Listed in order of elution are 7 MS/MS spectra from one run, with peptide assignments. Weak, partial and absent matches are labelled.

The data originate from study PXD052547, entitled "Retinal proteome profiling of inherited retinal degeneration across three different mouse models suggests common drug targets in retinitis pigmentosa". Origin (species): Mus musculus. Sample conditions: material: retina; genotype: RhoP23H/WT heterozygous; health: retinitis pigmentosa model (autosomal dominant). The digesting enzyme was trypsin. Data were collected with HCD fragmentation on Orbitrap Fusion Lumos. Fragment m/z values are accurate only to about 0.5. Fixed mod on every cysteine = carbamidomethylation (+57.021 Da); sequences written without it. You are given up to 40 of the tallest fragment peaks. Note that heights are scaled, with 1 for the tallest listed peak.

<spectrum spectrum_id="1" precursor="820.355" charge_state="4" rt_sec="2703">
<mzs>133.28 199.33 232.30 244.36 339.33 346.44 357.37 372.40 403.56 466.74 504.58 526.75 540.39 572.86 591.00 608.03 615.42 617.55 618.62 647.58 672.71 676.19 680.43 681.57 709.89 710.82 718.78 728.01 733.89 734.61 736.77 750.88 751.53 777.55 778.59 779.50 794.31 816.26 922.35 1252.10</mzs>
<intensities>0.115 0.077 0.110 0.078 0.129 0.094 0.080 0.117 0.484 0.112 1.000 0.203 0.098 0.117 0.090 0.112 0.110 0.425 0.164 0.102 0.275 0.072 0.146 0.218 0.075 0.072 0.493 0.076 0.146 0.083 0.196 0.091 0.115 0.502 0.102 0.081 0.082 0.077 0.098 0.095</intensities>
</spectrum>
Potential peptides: {"AADAHVDAHYYEQNEQPTGTCAACITGGNR with an M+1 precursor": "20%", "AADAHVDAHYYEQ(+0.98)NEQPTGTCAACITGGNR": "15%", "AADAHVDAHYYEQN(+0.98)EQPTGTCAACITGGNR": "5%"}
Marked peaks (first sequence): y3 = 346.44, y4 = 403.56, y5 = 504.58, y10^2 = 540.39, y11^2 = 591.00, b11^2 = 608.03, b16^3 = 615.42, y6 = 617.55, y6+i = 618.62, b17^3 = 647.58, b12^2 = 672.71, b7 = 680.43, y14^2 = 718.78, b20^3 = 733.89, b13^2 = 736.77, b8 = 751.53, y7 = 777.55, y7+i = 778.59, b16^2 = 922.35

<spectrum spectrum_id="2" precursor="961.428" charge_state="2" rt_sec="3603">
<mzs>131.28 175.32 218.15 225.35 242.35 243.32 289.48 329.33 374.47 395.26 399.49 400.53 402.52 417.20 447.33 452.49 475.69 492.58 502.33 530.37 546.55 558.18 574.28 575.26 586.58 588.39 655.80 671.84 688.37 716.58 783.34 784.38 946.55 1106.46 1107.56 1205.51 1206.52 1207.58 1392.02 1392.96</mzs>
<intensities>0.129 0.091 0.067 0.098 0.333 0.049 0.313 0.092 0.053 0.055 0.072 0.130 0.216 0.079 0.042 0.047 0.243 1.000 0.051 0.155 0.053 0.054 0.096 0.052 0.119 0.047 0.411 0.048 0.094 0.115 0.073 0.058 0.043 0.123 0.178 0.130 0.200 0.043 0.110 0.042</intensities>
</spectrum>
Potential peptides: {"IQCGAWVCYQYPGYR with an M+1 precursor": "90%"}
Molecular formula: C87H121N23O23S2
Explained intensity: 59%
Marked peaks: y1 = 175.32, b2-NH3 = 225.35, b2 = 242.35, a3 = 374.47, y3 = 395.26, b3 = 402.52, y4 = 492.58, a5 = 502.33, b5 = 530.37, y5 = 655.80, a6 = 688.37, b6 = 716.58, y6 = 783.34, y7 = 946.55, y8 = 1106.46, y9 = 1205.51, y10 = 1392.02, y10+i = 1392.96

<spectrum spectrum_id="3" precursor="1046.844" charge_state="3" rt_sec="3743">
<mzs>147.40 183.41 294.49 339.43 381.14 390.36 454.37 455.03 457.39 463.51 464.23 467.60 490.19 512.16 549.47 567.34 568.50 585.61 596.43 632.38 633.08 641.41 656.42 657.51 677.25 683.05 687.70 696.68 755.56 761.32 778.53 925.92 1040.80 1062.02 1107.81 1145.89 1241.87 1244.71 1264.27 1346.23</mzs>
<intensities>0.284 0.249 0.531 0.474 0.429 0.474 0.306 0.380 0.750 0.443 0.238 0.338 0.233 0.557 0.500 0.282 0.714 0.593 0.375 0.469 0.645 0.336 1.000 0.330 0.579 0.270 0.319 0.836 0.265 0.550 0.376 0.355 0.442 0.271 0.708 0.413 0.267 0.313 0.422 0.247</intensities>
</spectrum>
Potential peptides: {"RPASHQTFPLQQESGQTVECTVAQYFK with an M+1 precursor": "50%", "RPASHQTFPLQQ(+0.98)ESGQTVECTVAQYFK": "15%", "RPASHQTFPLQ(+0.98)QESGQTVECTVAQYFK": "15%"}
Protein: Protein argonaute-2 (Ago2, Q8CJG0)
Marked peaks (first sequence): y1 = 147.40, y2 = 294.49, b6^2 = 339.43, y3 = 457.39, b8^2 = 463.51, b9^2 = 512.16, b5 = 549.47, y4-H2O = 567.34, y4 = 585.61, b17^3 or b11^2 = 632.38, y5 = 656.42, y5+i = 657.51, b12^2 = 696.68, y6 = 755.56, b13^2 = 761.32, b7 = 778.53, parent-H2O^3 = 1040.80, b19^2 = 1062.02, y9 = 1145.89, b22^2 = 1241.87, y10 = 1244.71

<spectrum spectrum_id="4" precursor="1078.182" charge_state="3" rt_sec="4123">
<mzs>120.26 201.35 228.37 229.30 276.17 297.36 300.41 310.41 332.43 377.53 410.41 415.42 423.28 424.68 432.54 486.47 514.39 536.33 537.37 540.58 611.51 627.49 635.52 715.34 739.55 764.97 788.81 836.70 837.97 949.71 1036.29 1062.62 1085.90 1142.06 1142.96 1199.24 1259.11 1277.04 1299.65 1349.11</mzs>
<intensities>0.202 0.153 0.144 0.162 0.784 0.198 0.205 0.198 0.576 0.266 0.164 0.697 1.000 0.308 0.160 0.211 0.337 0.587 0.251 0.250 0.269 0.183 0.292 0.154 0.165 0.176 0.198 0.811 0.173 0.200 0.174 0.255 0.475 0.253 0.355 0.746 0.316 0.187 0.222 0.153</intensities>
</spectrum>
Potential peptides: {"DCFIVYQGHHGDVGAPMADVILPGAAYTEK with an M+1 precursor": "65%", "DCFIVYQ(+0.98)GHHGDVGAPMADVILPGAAYTEK": "10%"}
Marked peaks (first sequence): immonium F = 120.26, b2 or y2 = 276.17, y3 = 377.53, b3 = 423.28, b4 = 536.33, b4+i = 537.37, y4 = 540.58, y5 = 611.51, b5 = 635.52, b12^2 = 715.34, y7 = 739.55, b13^2 = 764.97, y15^2 = 788.81, y8 = 836.70, y9 = 949.71, b19^2 = 1036.29, y10 = 1062.62, b20^2 = 1085.90, b21^2 = 1142.06, y12 = 1277.04, y26^2 = 1349.11

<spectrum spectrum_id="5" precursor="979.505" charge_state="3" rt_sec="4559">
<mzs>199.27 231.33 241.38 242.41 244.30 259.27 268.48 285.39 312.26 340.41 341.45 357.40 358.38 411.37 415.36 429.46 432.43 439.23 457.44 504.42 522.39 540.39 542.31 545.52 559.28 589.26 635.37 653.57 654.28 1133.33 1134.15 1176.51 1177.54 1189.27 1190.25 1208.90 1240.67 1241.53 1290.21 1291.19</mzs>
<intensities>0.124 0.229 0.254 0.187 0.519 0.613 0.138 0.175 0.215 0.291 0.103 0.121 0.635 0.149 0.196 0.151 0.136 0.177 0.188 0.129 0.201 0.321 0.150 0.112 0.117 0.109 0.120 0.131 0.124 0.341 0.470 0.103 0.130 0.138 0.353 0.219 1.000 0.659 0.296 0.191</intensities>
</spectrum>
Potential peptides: {"EEVVTIDTWM(+15.99)QGLLKPTCLYGQLPK with an M+1 precursor": "40%", "EEVVTIDTWM(+15.99)Q(+0.98)GLLKPTCLYGQLPK": "20%", "EEVVTIDTWM(+15.99)QGLLKPTCLYGQ(+0.98)LPK": "10%"}
Marked peaks (first sequence): a2 = 231.33, y2 = 244.30, b2 = 259.27, y3-NH3 or b3-H2O = 340.41, y3 = 357.40, b3 = 358.38, a4 = 429.46, b4-H2O = 439.23, b4 = 457.44, b5-H2O or y9^2 = 540.39, y5 = 542.31, y10^2 = 589.26, y19^2 = 1133.33, y10 = 1176.51

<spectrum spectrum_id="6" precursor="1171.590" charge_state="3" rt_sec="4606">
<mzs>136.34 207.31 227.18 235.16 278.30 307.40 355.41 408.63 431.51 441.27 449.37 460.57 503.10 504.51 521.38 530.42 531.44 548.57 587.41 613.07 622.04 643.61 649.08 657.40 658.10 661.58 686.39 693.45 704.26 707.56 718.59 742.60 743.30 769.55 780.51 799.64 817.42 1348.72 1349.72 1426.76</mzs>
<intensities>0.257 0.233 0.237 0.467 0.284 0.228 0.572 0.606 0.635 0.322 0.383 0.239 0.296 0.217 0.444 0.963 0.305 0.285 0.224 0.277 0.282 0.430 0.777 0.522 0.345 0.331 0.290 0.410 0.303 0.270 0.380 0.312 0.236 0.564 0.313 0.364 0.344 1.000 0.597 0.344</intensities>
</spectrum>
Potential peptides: {"AYLTVLGVPEKPQISGFSSPVM(+15.99)EGDLMQLTCK with an M+1 precursor": "55%", "AYLTVLGVPEKPQ(+0.98)ISGFSSPVM(+15.99)EGDLMQLTCK": "20%"}
Marked peaks (first sequence): immonium Y = 136.34, a2 = 207.31, b2 = 235.16, y2 = 307.40, b4 = 449.37, y4 = 521.38, b5-H2O = 530.42, b5-H2O+i = 531.44, b5 = 548.57, b6 = 661.58, b7 = 718.59, y13^2 = 769.55, y6 = 780.51, b8 = 817.42

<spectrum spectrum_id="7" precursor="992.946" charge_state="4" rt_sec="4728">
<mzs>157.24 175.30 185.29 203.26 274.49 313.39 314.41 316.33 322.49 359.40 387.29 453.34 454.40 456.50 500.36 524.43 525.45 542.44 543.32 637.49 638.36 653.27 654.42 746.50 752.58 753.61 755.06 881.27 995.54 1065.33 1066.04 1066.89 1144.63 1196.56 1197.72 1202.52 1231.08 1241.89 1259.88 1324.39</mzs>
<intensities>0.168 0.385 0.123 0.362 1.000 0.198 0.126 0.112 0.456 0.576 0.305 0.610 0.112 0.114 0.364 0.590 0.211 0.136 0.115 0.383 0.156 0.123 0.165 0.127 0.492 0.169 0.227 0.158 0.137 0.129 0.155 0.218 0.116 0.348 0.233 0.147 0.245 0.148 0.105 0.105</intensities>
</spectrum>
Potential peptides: {"MAAISESN(+0.98)INLCGSHCGVSIGEDGPSQMALEDLAMFR": "20%", "MAAISESNIN(+0.98)LCGSHCGVSIGEDGPSQMALEDLAMFR": "20%"}
Marked peaks (first sequence): y1-H2O = 157.24, y1 = 175.30, b2-H2O = 185.29, b2 = 203.26, b3 = 274.49, y2 = 322.49, a4 = 359.40, b4 = 387.29, y3 = 453.34, y3+i = 454.40, b5-H2O = 456.50, y4 = 524.43, y4+i = 525.45, y5 = 637.49, y5+i = 638.36, y6 = 752.58, y6+i = 753.61, y13^2 = 755.06, b19^2 = 995.54, y10 = 1196.56, y10+i = 1197.72, b23^2 = 1202.52, b24^2 = 1231.08